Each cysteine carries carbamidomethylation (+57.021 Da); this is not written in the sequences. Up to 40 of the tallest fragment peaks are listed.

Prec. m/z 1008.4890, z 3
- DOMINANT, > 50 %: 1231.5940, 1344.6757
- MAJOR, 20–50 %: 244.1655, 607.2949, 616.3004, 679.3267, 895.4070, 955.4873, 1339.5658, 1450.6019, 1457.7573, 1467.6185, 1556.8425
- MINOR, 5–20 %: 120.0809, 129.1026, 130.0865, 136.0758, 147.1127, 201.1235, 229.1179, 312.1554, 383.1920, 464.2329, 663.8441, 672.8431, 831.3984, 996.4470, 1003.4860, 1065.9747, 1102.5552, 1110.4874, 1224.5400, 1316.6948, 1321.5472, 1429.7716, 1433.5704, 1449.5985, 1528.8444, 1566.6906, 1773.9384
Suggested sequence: DLTAPRATEFELLVQDNNTTN[+0.9840]NTSTEK (confidence 95%)
PTMs: deamidation on N21; Chemical formula: C126H203N35O51; Calculated monoisotopic mass: 3022.4367 Da; Error: +2.8 ppm; Cleavages seen: 15 of 26; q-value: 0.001
Matched peaks:
Imm-F: 120.0809
y(1)-H2O: 129.1026
y(1)-NH3: 130.0865
y(1): 147.1127
a(2): 201.1235
b(2): 229.1179
b(3)-H2O: 312.1554
b(4)-H2O: 383.1920
y(4): 464.2329
b(11)-H2O++: 607.2949
b(11)++: 616.3004
b(12)-H2O++: 663.8441
b(12)++: 672.8431
y(6): 679.3267
y(8): 895.4070
b(9): 955.4873
y(9): 996.4470
b(10): 1102.5552
y(10): 1110.4874
y(11): 1224.5400
b(11): 1231.5940
y(12)-H2O: 1321.5472
y(12): 1339.5658
b(12): 1344.6757
a(13): 1429.7716
y(13)-H2O: 1449.5985
y(13)-NH3: 1450.6019
b(13): 1457.7573
y(13): 1467.6185
a(14): 1528.8444
b(14): 1556.8425
y(14): 1566.6906

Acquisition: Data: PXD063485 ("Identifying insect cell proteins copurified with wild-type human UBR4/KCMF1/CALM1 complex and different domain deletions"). The sample was prepared from Trichoplusia ni. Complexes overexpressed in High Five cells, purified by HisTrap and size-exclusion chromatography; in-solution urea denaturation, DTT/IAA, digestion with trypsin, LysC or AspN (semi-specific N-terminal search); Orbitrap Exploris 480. Sample conditions: strain: High Five cells; material: purified recombinant human UBR4/KCMF1/CALM1 complex with copurified insect proteins; extract: HisTrap affinity and size-exclusion purification. Proteolysis was carried out with trypsin. Fragmentation by HCD; spectra measured on Orbitrap Exploris 480.